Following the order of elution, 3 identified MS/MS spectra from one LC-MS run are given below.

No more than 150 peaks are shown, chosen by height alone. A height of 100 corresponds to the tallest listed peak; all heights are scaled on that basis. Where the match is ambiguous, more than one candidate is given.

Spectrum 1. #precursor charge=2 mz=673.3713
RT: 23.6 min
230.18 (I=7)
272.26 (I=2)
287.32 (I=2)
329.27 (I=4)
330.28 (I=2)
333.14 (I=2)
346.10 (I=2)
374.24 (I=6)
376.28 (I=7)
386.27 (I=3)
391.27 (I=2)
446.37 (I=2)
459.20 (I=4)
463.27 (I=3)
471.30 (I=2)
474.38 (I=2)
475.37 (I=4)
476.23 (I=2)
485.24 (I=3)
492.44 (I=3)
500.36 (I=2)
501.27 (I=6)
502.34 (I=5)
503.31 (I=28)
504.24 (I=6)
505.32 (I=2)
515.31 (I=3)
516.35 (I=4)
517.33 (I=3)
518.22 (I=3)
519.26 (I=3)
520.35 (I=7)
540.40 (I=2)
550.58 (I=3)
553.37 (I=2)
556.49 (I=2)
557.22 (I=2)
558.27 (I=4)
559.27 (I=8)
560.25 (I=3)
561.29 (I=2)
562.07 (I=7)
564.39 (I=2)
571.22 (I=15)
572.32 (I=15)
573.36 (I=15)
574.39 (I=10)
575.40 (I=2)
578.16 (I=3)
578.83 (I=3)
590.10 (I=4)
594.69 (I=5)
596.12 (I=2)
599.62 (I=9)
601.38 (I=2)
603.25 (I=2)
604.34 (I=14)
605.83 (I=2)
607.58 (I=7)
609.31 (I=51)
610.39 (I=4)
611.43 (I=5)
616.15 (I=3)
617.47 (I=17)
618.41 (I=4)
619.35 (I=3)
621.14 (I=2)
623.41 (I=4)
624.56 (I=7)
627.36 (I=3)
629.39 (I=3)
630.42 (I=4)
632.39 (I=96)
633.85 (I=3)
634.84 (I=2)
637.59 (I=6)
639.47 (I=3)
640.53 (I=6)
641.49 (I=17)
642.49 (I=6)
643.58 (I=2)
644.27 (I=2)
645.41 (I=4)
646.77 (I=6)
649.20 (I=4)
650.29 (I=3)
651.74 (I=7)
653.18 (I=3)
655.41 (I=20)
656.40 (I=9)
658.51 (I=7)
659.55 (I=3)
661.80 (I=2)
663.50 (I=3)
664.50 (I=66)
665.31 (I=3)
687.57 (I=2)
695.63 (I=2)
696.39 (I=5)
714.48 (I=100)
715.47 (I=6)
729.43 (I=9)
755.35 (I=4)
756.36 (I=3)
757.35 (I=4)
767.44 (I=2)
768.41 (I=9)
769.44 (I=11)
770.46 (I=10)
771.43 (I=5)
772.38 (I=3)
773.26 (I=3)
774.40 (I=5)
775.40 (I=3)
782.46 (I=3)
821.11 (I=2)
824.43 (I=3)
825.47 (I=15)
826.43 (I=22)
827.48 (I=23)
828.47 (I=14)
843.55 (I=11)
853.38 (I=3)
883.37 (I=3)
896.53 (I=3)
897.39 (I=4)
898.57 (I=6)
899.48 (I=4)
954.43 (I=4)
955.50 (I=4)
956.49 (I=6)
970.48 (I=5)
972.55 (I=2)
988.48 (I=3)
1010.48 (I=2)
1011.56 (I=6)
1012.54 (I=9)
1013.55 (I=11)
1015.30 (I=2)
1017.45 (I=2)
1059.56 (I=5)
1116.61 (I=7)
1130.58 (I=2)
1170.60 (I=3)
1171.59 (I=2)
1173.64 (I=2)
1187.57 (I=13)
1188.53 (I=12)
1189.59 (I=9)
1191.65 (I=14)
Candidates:
1. [TMT6plex]-GSEEPPGSK[TMT6plex] (almost certain)
Ions assigned: 376.28: y1+ | 463.27: y2+ | 520.35: y3+ | 617.47: y4+ | 714.48: y5+ | 843.55: y6+ | 972.55: y7+ | 1059.56: y8+ | 287.32: b1+ | 374.24: b2+ | 503.31: b3+ | 632.39: b4+ | 729.43: b5+ | 826.43: b6+ | 970.48: b8+ | 446.37: y2-NH3+ | 825.47: y6-H2O+ | 955.50: y7-NH3+ | 475.37: a3+ | 604.34: a4+ | 664.50: p-H2O++ | 504.24: b3+ M+1 | 618.41: y4+ M+1 | 715.47: y5+ M+1

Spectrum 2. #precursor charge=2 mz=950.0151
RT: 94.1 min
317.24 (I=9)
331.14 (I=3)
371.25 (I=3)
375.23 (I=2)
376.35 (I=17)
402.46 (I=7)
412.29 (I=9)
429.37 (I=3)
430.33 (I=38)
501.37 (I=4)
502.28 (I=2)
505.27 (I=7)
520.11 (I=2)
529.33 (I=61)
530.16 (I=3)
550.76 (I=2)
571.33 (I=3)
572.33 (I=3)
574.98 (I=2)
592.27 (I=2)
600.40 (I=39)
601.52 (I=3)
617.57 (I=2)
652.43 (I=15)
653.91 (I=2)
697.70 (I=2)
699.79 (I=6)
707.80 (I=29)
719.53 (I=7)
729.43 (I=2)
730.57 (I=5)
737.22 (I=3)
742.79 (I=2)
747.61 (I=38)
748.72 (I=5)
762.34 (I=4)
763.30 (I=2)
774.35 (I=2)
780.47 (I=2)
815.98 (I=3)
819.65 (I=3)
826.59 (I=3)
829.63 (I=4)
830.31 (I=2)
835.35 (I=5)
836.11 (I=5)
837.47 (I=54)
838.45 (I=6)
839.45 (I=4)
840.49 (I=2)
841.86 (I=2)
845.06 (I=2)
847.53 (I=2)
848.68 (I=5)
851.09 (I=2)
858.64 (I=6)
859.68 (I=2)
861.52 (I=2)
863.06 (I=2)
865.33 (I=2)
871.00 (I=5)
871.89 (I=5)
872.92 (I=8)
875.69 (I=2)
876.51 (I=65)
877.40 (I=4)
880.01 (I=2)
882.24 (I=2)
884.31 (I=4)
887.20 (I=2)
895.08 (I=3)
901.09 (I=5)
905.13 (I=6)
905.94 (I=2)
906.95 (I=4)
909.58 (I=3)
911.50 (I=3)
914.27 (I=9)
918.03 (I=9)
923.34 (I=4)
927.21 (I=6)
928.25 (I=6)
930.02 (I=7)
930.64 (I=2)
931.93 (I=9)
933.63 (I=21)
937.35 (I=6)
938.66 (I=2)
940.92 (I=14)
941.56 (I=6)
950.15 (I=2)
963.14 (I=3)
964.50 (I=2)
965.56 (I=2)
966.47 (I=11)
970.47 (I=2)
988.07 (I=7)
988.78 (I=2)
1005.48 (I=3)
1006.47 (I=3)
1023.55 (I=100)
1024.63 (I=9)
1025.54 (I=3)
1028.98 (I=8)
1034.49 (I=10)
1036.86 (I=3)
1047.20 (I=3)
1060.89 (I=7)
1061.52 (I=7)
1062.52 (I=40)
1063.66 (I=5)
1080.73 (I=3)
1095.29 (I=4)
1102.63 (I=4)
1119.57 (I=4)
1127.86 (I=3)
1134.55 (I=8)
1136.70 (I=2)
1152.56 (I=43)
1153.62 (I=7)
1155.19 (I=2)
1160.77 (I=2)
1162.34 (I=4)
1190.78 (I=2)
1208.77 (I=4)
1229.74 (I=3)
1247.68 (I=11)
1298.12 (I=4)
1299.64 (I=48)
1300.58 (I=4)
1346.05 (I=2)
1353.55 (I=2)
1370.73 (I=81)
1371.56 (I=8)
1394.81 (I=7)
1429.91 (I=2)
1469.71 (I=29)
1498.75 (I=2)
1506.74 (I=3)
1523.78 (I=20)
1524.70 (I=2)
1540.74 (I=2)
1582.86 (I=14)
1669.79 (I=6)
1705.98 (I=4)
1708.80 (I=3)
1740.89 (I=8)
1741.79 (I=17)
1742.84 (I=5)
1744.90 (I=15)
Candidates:
1. [TMT6plex]-SLVAFEGEGQFEK[TMT6plex] (almost certain)
Ions assigned: 376.35: y1+ | 505.27: y2+ | 652.43: y3+ | 780.47: y4+ | 837.47: y5+ | 966.47: y6+ | 1023.55: y7+ | 1152.56: y8+ | 1299.64: y9+ | 1370.73: y10+ | 1469.71: y11+ | 1582.86: y12+ | 317.24: b1+ | 430.33: b2+ | 529.33: b3+ | 600.40: b4+ | 747.61: b5+ | 876.51: b6+ | 933.63: b7+ | 1062.52: b8+ | 1119.57: b9+ | 1247.68: b10+ | 1394.81: b11+ | 1523.78: b12+ | 1005.48: y7-H2O+ | 1134.55: y8-H2O+ | 412.29: b2-H2O+ | 729.43: b5-H2O+ | 1229.74: b10-H2O+ | 1506.74: b12-NH3+ | 501.37: a3+ | 572.33: a4+ | 719.53: a5+ | 1034.49: a8+ | 940.92: p-H2O++ | 530.16: b3+ M+1 | 601.52: b4+ M+1 | 748.72: b5+ M+1 | 838.45: y5+ M+1 | 877.40: b6+ M+1 | 1024.63: y7+ M+1 | 1063.66: b8+ M+1 | 1153.62: y8+ M+1 | 1300.58: y9+ M+1 | 1371.56: y10+ M+1 | 1524.70: b12+ M+1

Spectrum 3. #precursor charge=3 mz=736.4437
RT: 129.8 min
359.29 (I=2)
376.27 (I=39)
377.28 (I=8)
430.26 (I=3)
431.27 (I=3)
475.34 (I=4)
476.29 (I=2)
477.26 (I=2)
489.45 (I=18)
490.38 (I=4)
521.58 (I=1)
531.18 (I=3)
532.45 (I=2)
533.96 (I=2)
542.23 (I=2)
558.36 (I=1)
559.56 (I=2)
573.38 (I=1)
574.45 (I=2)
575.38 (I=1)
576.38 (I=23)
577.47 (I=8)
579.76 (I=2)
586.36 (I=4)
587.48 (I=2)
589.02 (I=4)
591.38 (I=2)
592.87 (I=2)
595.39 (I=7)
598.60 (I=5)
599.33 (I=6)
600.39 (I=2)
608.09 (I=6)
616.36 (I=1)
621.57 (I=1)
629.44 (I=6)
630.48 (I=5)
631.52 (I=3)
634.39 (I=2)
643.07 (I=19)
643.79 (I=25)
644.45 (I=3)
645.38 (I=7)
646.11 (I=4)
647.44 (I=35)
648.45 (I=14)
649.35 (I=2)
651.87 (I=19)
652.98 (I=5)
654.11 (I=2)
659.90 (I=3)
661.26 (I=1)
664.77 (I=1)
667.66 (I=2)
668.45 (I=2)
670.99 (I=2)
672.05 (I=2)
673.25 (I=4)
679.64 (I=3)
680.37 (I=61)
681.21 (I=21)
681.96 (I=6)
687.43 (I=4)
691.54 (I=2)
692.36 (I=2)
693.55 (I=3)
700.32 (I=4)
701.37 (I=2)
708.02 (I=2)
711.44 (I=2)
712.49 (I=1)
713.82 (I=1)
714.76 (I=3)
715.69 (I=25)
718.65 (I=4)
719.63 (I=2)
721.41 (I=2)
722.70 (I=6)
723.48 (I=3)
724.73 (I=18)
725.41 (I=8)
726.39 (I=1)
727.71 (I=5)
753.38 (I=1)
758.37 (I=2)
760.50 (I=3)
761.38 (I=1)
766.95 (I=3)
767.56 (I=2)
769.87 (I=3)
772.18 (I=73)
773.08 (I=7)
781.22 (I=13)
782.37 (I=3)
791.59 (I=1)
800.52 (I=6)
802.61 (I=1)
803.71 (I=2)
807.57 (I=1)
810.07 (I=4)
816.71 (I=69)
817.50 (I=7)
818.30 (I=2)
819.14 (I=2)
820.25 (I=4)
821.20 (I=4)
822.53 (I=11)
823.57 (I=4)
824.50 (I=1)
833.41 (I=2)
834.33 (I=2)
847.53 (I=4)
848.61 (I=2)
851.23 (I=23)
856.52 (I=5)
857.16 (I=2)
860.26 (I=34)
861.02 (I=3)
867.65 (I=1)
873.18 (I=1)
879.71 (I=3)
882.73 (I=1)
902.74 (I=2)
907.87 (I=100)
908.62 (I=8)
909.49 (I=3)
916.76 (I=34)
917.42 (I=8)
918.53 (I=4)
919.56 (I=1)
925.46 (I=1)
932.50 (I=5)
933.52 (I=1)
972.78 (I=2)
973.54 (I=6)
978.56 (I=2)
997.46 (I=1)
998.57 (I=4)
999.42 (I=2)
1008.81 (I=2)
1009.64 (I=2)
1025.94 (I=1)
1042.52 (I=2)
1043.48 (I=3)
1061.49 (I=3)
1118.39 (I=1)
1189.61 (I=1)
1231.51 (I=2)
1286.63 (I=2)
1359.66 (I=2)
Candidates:
1. [TMT6plex]-NHEIVPGSLIASIASLK[TMT6plex] (almost certain)
Ions assigned: 376.27: y1+ | 489.45: y2+ | 576.38: y3+ | 647.44: y4+ | 760.50: y5+ | 847.53: y6+ | 693.55: y12++ | 822.53: b5+ | 724.73: b12++ | 781.22: b13++ | 816.71: b14++ | 860.26: b15++ | 916.76: b16++ | 359.29: y1-NH3+ | 629.44: y4-H2O+ | 715.69: b12-H2O++ | 772.18: b13-H2O++ | 851.23: b15-H2O++ | 377.28: y1+ M+1 | 490.38: y2+ M+1 | 577.47: y3+ M+1 | 648.45: y4+ M+1 | 761.38: y5+ M+1 | 823.57: b5+ M+1 | 848.61: y6+ M+1

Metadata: The sample comes from Homo sapiens. Sample conditions: fraction: 5. Cleaved with trypsin. Acquired on Orbitrap Fusion Lumos with CID. Expect fragment mass errors of up to 0.5 m/z.